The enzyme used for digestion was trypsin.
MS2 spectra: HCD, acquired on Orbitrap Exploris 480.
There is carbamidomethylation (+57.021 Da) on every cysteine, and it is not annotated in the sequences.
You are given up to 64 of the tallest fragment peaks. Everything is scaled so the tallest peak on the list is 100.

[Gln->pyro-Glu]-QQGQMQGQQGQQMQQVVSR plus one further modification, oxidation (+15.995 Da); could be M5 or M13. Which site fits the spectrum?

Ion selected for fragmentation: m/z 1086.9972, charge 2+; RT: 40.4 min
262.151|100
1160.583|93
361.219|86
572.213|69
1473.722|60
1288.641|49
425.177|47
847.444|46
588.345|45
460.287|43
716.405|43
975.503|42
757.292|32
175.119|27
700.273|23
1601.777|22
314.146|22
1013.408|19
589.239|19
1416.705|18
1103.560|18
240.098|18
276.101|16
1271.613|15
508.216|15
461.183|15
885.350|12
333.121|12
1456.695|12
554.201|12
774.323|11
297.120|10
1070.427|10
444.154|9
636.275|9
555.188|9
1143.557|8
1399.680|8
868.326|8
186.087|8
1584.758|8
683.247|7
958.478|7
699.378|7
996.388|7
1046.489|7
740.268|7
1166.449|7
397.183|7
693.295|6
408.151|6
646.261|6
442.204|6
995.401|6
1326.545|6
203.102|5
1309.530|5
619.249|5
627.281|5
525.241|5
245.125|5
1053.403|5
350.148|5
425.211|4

The modification is on M5: [Gln->pyro-Glu]-QQGQM[Oxidation]QGQQGQQMQQVVSR. M5 accounts for b5 at 572.213, y10 at 1160.583 and y13 at 1473.722, which M13 cannot do.

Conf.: 99%
Ions assigned:
y1	175.12
internal-QG	186.09
b2	240.10
y2-NH3	245.13
y2	262.15
internal-QM[Oxidation]	276.10
b3	297.12
internal-QGQ	314.15
internal-GQM[Oxidation]	333.12
y3	361.22
a4	397.18
b4-NH3	408.15
b4	425.18
internal-QGQQ	442.20
y4	460.29
internal-QGQM[Oxidation]	461.18
b5-CH4SO	508.22
b5-H2O	554.20
b5-NH3	555.19
b5	572.21
y5	588.35
b6-CH4SO	636.28
b6-NH3	683.25
b7-CH4SO	693.30
y6-NH3	699.38
b6	700.27
y6	716.41
b7-NH3	740.27
b7	757.29
y7	847.44
b8-NH3	868.33
b8	885.35
y8-NH3	958.48
y8	975.50
b9-H2O	995.40
b9-NH3	996.39
b9	1013.41
b10-NH3	1053.40
b10	1070.43
y9	1103.56
y10-NH3	1143.56
y10	1160.58
y11-NH3	1271.61
y11	1288.64
b12-NH3	1309.53
b12	1326.55
y12-NH3	1399.68
y12	1416.71
y13-NH3	1456.70
y13	1473.72
y14-NH3	1584.76
y14	1601.78